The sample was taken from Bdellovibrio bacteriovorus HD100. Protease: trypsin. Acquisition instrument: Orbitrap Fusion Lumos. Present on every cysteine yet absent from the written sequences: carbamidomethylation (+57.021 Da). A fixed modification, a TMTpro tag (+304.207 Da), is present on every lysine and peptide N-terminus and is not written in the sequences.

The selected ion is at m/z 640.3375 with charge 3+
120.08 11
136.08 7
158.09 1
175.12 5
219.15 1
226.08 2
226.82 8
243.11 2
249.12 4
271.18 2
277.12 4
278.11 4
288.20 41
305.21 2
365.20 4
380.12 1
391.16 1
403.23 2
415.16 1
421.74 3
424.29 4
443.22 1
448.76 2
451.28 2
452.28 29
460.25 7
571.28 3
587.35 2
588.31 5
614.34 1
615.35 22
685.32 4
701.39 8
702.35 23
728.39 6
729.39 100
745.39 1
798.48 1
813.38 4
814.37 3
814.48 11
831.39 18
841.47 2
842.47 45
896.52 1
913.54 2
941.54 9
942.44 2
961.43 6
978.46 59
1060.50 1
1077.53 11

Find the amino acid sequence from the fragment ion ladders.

The neutral mass is 1917.991 Da for the 3+ precursor at m/z 640.3375.

y series, reading in from the C-terminus, initial value water plus a proton (19.018):
y1 175.12: +156.10 = R
y2 288.20: +113.08 = L/I
y3 403.23: +115.03 = D
y4 460.25: +57.02 = G
y5 588.31: +128.06 = Q
y6 702.35: +114.04 = N
y7 831.39: +129.04 = E
y8 978.46: +147.07 = F
y9 1077.53: +99.07 = V
Interval from the last y ion to the full peptide (MH+): 841.47 = a stretch of undetermined residues

Series: b; read from: N-terminus; start: a proton (1.007):
b1 452.28: +451.27 = F with the terminal +304.21
b2 615.35: +163.07 = Y
b3 729.39: +114.04 = N
b4 842.47: +113.08 = L/I
b5 941.54: +99.07 = V

It matches FYNLVFENQGDLR, which is 1917.991 Da by calculation. Caveat: nothing in these steps tells L from I.

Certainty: 99%
Assigned peaks:
| m/z | ion |
|---|---|
| 120.08 | immonium F |
| 136.08 | immonium Y |
| 158.09 | y1-NH3 |
| 175.12 | y1 |
| 243.11 | internal NQ |
| 249.12 | internal FE-CO |
| 271.18 | y2-NH3 |
| 277.12 | internal FE |
| 278.11 | internal YN |
| 288.20 | y2 |
| 305.21 | tag ion |
| 391.16 | internal FEN |
| 403.23 | y3 |
| 415.16 | internal NQGD |
| 424.29 | a1 |
| 443.22 | y4-NH3 |
| 452.28 | b1 |
| 460.25 | y4 |
| 571.28 | y5-NH3 |
| 587.35 | a2 |
| 588.31 | y5 |
| 615.35 | b2 |
| 685.32 | y6-NH3 |
| 701.39 | a3 |
| 702.35 | y6 |
| 729.39 | b3 |
| 813.38 | y7-H2O |
| 814.37 | y7-NH3 |
| 814.48 | a4 |
| 831.39 | y7 |
| 842.47 | b4 |
| 913.54 | a5 |
| 941.54 | b5 |
| 961.43 | y8-NH3 |
| 978.46 | y8 |
| 1060.50 | y9-NH3 |
| 1077.53 | y9 |